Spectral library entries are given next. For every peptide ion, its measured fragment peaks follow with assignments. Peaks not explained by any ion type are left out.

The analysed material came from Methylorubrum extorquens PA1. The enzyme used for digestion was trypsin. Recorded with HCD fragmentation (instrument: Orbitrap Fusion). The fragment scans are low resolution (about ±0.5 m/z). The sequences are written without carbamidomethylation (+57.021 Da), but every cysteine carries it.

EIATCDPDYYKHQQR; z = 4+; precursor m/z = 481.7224
136.1 23 immonium Y
175.2 24 y(1)
215.2 34 a(2)
225.2 10 b(2)-18
243.1 9 b(2)
412.7 79 y(9)^3+
512.1 62 y(7)^2+
568.5 47 y(4)
617.9 100 y(9)^2+
675.6 30 y(10)^2+
696.5 12 y(5)
859.6 6 y(6)
P(correct): 99%

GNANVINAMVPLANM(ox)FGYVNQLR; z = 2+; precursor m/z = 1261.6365
172.0 34 b(2)
175.2 67 y(1)
226.2 22 b(3)-17
288.2 47 y(2)
340.2 55 b(4)-17
357.3 49 b(4)
399.4 30 y(3)-17
416.3 51 y(3)
456.2 86 b(5)
512.4 34 y(4)-18
530.4 87 y(4)
629.6 67 y(5)
666.5 28 b(7)-17
683.6 24 b(7)
737.4 42 b(8)-17
754.6 30 b(8)
770.3 56 y(13)^2+
792.6 51 y(6)
819.8 23 y(14)^2+
849.7 24 y(7)
885.4 37 b(9)
984.5 33 b(10)
996.8 26 y(8)
1248.8 28 b(13)-17
1257.9 22 y(10)
1539.0 100 y(13)
1540.1 50 y(13) isotope
P(correct): 99%

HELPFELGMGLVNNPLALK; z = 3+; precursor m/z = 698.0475
130.2 14 y(1)-17
331.2 38 y(3)
380.2 24 b(3)
434.0 23 b(7)^2+
462.2 48 b(8)^2+
491.4 12 y(9)^2+
527.8 14 b(9)^2+
541.5 28 y(5)
556.4 21 b(10)^2+
624.5 23 b(5)
655.6 41 y(6)
752.5 8 y(7)-17
753.6 100 b(6)
754.5 55 b(6) isotope
769.6 53 y(7)
770.7 19 y(7) isotope
868.7 38 y(8)
869.8 14 y(8) isotope
923.6 35 b(8)
1038.8 50 y(10)
1039.8 21 y(10) isotope
1111.7 19 b(10)
1112.5 8 b(10) isotope
1224.7 12 b(11)
P(correct): 99%